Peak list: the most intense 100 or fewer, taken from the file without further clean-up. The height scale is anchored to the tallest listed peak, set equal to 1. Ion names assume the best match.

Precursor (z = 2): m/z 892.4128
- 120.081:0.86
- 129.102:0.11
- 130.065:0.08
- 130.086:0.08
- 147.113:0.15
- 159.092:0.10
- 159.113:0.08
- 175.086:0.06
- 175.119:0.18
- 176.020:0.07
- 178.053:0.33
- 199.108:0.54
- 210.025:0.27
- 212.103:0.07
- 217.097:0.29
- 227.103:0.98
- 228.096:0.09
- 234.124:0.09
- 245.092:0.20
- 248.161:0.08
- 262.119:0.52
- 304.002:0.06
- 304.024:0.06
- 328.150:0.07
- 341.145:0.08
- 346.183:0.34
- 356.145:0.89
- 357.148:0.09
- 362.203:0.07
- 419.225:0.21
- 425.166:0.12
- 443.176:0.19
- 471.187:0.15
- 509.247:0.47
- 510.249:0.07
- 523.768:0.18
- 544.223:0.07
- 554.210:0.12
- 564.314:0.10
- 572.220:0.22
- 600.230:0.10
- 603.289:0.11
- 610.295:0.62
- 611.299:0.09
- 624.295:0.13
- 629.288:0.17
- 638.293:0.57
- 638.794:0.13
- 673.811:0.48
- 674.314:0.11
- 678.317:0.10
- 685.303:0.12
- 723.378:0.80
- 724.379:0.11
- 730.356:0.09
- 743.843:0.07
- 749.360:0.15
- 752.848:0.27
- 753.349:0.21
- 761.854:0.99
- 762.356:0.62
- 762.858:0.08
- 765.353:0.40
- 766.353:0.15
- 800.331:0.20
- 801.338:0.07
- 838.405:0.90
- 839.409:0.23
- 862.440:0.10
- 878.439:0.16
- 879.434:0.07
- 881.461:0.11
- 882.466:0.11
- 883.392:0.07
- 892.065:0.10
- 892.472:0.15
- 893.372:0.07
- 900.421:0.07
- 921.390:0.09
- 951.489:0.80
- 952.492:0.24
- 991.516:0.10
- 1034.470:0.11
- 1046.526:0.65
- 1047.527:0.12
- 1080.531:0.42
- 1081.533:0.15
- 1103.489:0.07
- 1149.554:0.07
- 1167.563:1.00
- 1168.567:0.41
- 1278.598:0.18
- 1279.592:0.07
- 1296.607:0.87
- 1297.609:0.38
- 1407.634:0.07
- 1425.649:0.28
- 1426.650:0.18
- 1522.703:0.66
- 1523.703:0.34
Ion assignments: 175.12 (y1 +R), 346.18 (y3 +GN), 509.25 (y4 +Y), 610.30 (y5 +T), 723.38 (y6 +L), 838.41 (y7 +D), 951.49 (y8 +L), 1080.53 (y9 +E), 1167.56 (y10 +S), 1296.61 (y11 +E), 1425.65 (y12 +E), 1522.70 (y13 +P), 761.85 (y13++), 262.12 (b2 +FN), 1149.55 (y10-H2O), 1278.60 (y11-H2O), 1407.63 (y12-H2O), 752.85 (y13-H2O++), 245.09 (b2-NH3), 471.19 (b4-NH3), 600.23 (b5-NH3), 234.12 (a2), 199.11 (internal-PE-CO), 212.10 (internal-NP), 227.10 (internal-PE), 341.15 (internal-NPE), 356.15 (internal-PEE), 443.18 (internal-PEES), 572.22 (internal-PEESE), 685.30 (internal-PEESEL), 120.08 (immonium F), 357.15 (internal-PEE M+1), 510.25 (y4 M+1), 611.30 (y5 M+1), 724.38 (y6 M+1), 753.35 (y13-H2O++ M+1), 762.36 (y13++ M+1), 762.86 (y13++ M+2), 839.41 (y7 M+1), 952.49 (y8 M+1), 1081.53 (y9 M+1), 1168.57 (y10 M+1), 1279.59 (y11-H2O M+1), 1297.61 (y11 M+1), 1426.65 (y12 M+1), 1523.70 (y13 M+1)
Peptide: FNPEESELDLTYGNR
Posterior probability: 99%
Chemical formula: C77H114N20O29 | Error: +2.8 ppm | Backbone bonds with an ion: 12 of 14 | Measured neutral mass: 1782.811 Da | Order not shown by the fragments: F1-N2, G13-N14

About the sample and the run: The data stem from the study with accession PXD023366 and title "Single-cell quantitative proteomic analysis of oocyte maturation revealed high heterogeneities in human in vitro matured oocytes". The sample originates from Homo sapiens. Sample conditions: material: oocyte (single cell); time: germinal vesicle stage; treatment: none (immature). The digesting enzyme was trypsin. For these measurements the instrument was Q Exactive HF and fragmentation was done by HCD.